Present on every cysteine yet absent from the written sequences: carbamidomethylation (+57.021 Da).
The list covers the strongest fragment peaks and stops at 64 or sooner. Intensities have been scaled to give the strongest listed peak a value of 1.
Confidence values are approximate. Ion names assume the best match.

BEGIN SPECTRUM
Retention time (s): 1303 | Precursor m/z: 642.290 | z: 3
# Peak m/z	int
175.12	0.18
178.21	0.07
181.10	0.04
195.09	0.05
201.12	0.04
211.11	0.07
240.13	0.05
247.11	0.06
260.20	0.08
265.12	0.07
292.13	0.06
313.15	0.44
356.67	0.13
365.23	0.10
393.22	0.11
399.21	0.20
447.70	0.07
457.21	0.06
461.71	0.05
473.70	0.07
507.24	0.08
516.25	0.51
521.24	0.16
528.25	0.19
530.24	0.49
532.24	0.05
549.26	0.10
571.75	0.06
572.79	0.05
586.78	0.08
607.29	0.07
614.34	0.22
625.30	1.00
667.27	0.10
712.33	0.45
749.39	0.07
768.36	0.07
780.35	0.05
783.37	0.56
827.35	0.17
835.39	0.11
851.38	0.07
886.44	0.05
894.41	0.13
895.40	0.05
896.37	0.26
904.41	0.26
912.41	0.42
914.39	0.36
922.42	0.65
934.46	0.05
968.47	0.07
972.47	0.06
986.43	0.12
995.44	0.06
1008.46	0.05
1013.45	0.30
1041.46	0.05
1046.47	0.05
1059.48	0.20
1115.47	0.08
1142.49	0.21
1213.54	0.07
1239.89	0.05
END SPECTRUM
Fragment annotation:
175.12 → y1
399.21 → y3
528.25 → y4
625.30 → y5
313.15 → y5++
783.37 → y7
912.41 → y8
211.11 → b3++
549.26 → b4
712.33 → b5
356.67 → b5++
827.35 → b6
914.39 → b7
1013.45 → b8
1142.49 → b9
571.75 → b9++
1213.54 → b10
607.29 → y5-H2O
894.41 → y8-H2O
895.40 → y8-NH3
447.70 → y8-H2O++
240.13 → b2-H2O
532.24 → b4-NH3
896.37 → b7-H2O
995.44 → b8-H2O
292.13 → internal YQ
Best hit: KEYQYDSVEASPESHR
Assignment confidence: 0.99
Chemical formula: C82H121N23O31; Intensity explained: 55%; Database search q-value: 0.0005; Neutral mass: 1923.848 Da; Cleavage: one end was not made by the enzyme; Stretches of unproven order: K1-Y3, S14-H15

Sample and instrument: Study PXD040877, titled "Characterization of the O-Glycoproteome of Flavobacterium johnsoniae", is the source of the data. Organism: Flavobacterium johnsoniae UW101. Conditions of this sample: strain: UW101; material: soluble fraction; extract: SDS-PAGE gel bands, trypsin digest. Proteolysis: trypsin. Acquisition was done on Orbitrap Fusion Lumos.